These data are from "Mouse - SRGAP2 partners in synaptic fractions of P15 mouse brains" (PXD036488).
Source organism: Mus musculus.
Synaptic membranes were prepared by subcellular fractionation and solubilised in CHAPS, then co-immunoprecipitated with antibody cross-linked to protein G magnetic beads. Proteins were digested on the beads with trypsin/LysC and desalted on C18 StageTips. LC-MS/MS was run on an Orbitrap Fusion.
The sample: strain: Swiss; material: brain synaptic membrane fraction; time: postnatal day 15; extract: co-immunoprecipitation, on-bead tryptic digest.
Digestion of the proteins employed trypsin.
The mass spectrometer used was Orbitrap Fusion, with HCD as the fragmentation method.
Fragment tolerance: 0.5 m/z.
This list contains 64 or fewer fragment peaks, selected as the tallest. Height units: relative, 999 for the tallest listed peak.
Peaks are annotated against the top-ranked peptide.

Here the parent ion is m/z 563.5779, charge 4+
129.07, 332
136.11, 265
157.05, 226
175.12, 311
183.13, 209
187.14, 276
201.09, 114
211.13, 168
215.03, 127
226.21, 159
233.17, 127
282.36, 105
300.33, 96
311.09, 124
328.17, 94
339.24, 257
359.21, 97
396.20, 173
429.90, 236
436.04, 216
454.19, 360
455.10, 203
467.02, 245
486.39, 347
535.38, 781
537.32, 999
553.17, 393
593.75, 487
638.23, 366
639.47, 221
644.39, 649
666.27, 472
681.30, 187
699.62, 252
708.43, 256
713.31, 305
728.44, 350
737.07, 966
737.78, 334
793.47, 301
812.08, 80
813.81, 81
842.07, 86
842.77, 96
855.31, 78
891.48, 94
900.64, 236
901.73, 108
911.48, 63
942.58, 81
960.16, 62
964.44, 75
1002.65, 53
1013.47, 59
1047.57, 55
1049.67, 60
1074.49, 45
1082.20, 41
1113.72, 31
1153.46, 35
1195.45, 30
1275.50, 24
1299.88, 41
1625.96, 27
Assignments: y1 +R (175.12), y9++ (537.32), y10++ +I (593.75), y10+++ (396.20), y11++ +T (644.39), y12++ +Q (708.43), y13++ +G (737.07), y14++ +I (793.47), y15++ +V (842.77), y16++ +D (900.64), y19+++ +GAI (681.30), b2 +LP (211.13), b4 +GA (339.24), b7 +IDV (666.27), b10 +IGQ (964.44), y1-H2O (157.05), y12-H2O++ (699.62), y16-H2O++ (891.48), b11-H2O (1047.57), a2 (183.13)
Best candidate: LPGAIDVIGQTITISRVEGRR
Conf.: 99%
Modified residues: none
Formula: C97H171N31O30
Monoisotopic mass: 2250.2808 Da
Mass error: +0.7 ppm
Backbone bonds with an ion: 11 of 20
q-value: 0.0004
Protein: Pre-mRNA 3'-end-processing factor FIP1 (Fip1l1, Q9D824)
Position in protein: 286-306
Protein's organism: Mus musculus